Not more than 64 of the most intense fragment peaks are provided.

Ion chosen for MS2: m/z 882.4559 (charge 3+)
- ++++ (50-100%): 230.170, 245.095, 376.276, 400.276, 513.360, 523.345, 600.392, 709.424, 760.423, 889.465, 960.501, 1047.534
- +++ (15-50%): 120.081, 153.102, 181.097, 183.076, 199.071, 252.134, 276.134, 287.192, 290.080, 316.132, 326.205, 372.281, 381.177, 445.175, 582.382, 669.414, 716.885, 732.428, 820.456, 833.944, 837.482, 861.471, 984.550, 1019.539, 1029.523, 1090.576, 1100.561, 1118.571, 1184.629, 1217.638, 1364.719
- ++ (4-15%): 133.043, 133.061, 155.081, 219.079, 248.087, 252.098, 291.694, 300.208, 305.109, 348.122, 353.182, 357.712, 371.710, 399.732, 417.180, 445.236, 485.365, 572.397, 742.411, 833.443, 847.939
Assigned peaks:
m/z 376.276: y1 +K(+229.16)
m/z 523.345: y2 +F
m/z 709.424: y3 +W
m/z 837.482: y4 +Q
m/z 984.550: y5 +F
m/z 1184.629: y7 +AE
m/z 287.192: b1 +(+229.16)-G
m/z 400.276: b2 +I
m/z 513.360: b3 +L
m/z 600.392: b4 +S
m/z 760.423: b5 +C(+57.02)
m/z 889.465: b6 +E
m/z 960.501: b7 +A
m/z 1047.534: b8 +S
m/z 1118.571: b9 +A
m/z 1217.638: b10 +V
m/z 820.456: y4-NH3
m/z 1364.719: y9-CH4SO
m/z 582.382: b4-H2O
m/z 742.411: b5-H2O
m/z 1029.523: b8-H2O
m/z 1100.561: b9-H2O
m/z 372.281: a2
m/z 485.365: a3
m/z 572.397: a4
m/z 732.428: a5
m/z 861.471: a6
m/z 1019.539: a8
m/z 1090.576: a9
m/z 219.079: M(+15.99)A internal
m/z 245.095: PM(+15.99) internal
m/z 276.134: FQ internal
m/z 290.080: C(+57.02)E internal
m/z 316.132: PM(+15.99)A internal
m/z 348.122: M(+15.99)AE internal
m/z 445.175: PM(+15.99)AE internal
m/z 120.081: immonium F
m/z 133.043: immonium C(cam)
m/z 230.170: cleaved tag
Candidate sequences:
1. (+229.16)-GILSC(+57.02)EASAVPM(+15.99)AEFQWFK(+229.16) - 0.99
Modified residues: a TMT 6/10/11-plex tag on the N-terminus, carbamidomethylation on C5, oxidation on M12 and a TMT 6/10/11-plex tag on K19 | Chemical formula: C115[13C]8H187N25[15N]2O33S2 | Calculated mass: 2644.3435 Da | Matched intensity: 80% | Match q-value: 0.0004 | From protein: Opioid-binding protein/cell adhesion molecule (Opcml, P32736) | Position in protein: 240-258 | Species: Rattus norvegicus | Residues the ladder does not order: P11-M12, A13-E14

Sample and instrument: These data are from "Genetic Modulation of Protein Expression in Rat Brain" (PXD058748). Material from Rattus norvegicus was analysed. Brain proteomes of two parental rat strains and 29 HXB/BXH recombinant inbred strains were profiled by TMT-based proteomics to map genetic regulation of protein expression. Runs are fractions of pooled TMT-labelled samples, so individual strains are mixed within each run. Recorded for this sample: material: whole brain. Peptides were generated by digestion with trypsin. Fragment spectra were generated by HCD and measured on Orbitrap Fusion.